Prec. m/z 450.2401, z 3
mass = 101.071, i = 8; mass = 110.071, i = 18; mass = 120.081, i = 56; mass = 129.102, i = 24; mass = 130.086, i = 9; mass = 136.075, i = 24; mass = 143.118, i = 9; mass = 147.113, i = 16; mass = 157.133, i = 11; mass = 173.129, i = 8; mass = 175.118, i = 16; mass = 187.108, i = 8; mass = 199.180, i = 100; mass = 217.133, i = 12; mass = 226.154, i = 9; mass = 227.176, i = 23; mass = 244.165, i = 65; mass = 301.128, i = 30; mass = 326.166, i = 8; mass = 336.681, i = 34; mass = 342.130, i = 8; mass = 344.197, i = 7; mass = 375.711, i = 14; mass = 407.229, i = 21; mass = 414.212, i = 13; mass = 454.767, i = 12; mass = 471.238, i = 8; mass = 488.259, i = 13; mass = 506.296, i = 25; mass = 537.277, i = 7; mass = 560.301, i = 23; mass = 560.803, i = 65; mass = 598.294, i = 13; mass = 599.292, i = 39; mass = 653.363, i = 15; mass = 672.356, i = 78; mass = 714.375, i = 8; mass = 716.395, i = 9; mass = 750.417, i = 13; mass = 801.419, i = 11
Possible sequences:
* YHIGQPFVYPK, probability 99%
PTMs: none
Molecular formula: C67H93N15O15
Precursor error: +0.7 ppm
Intensity explained: 46%
Cleavages seen: 9 of 10
Neutral mass: 1347.698 Da
Peak identities:
101.071: imm. Q
110.071: imm. H
120.081: imm. F
129.102: y1-H2O
130.086: y1-NH3
136.075: imm. Y
147.113: y1
226.154: y2-H2O
244.165: y2
301.128: b2
344.197: int. PFV
375.711: y6++
407.229: y3
414.212: b3
471.238: b4
506.296: y4
599.292: b5
653.363: y5
750.417: y6

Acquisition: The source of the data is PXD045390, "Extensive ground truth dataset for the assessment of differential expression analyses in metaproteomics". The peptides result from digestion with trypsin. Acquisition details: instrument Orbitrap Exploris 480, fragmentation HCD.